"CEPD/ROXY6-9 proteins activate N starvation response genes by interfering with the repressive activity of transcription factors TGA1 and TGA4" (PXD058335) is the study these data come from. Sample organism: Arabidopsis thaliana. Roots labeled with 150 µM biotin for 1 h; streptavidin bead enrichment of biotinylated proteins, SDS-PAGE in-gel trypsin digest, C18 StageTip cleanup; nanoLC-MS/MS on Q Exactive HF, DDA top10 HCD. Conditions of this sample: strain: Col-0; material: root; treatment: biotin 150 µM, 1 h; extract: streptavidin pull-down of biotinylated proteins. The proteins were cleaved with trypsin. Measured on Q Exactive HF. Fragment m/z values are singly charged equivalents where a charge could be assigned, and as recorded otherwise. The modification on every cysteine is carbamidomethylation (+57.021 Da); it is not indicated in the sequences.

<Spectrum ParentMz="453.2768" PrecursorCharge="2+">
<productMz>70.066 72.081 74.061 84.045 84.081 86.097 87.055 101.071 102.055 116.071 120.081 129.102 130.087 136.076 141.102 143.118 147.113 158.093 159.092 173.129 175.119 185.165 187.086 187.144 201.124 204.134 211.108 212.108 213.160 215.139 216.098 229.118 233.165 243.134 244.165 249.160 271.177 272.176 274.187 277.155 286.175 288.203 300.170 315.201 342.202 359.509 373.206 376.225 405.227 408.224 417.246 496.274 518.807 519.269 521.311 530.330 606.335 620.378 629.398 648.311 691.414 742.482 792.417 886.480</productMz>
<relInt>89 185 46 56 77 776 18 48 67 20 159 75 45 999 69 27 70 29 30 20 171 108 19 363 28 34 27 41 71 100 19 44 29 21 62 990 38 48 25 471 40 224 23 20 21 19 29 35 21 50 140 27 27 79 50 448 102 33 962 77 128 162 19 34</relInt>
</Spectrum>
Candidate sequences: {"YLVLELR": "probable"}
Chemical formula: C43H72N10O11; Error: +0.9 ppm; Backbone bonds with an ion: 6 of 6; Order not fixed by the main ion series: none
Peak identities:
72.081,immonium V
84.045,immonium E-H2O
86.097,immonium L/I
102.055,immonium E
136.076,immonium Y
158.093,y1-NH3
175.119,y1
185.165,LV-CO internal
213.160,LV internal
215.139,LE-CO internal
243.134,LE internal
249.160,a2
271.177,y2-NH3
277.155,b2
288.203,y2
315.201,y5++
342.202,VLE internal
376.225,b3
417.246,y3
530.330,y4
629.398,y5
742.482,y6